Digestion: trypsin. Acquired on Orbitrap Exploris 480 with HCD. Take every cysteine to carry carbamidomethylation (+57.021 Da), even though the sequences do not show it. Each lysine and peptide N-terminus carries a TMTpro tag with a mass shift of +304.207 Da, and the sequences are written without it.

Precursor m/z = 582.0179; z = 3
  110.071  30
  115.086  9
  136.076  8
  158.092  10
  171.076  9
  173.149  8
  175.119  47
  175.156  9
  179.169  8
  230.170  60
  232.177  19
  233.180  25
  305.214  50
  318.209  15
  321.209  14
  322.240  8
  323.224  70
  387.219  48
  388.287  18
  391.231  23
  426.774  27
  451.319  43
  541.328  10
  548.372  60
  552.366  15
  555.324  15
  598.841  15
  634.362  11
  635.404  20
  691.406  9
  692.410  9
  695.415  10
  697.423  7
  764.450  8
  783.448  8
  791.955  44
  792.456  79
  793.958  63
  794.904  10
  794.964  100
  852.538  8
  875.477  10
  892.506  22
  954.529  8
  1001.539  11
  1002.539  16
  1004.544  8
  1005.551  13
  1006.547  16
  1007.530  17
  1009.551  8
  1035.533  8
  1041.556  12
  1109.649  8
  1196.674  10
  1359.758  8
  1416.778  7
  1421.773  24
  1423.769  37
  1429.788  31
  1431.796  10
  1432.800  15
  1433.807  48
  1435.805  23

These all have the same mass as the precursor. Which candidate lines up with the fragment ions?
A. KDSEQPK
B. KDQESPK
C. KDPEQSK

B, sequence KDQESPK. Number of matched b and y ions: 8 for A, 13 for B and 5 for C.

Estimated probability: 0.99
Peaks accounted for: 305.214 = whole tag, 318.209 = y(3)^2, 426.774 = b(2)^2, 451.319 = y(1), 548.372 = y(2), 555.324 = b(4)^2, 598.841 = b(5)^2, 635.404 = y(3), 764.450 = y(4), 852.538 = b(2), 875.477 = y(5)-NH3, 892.506 = y(5), 1007.530 = y(6), 1109.649 = b(4), 1196.674 = b(5)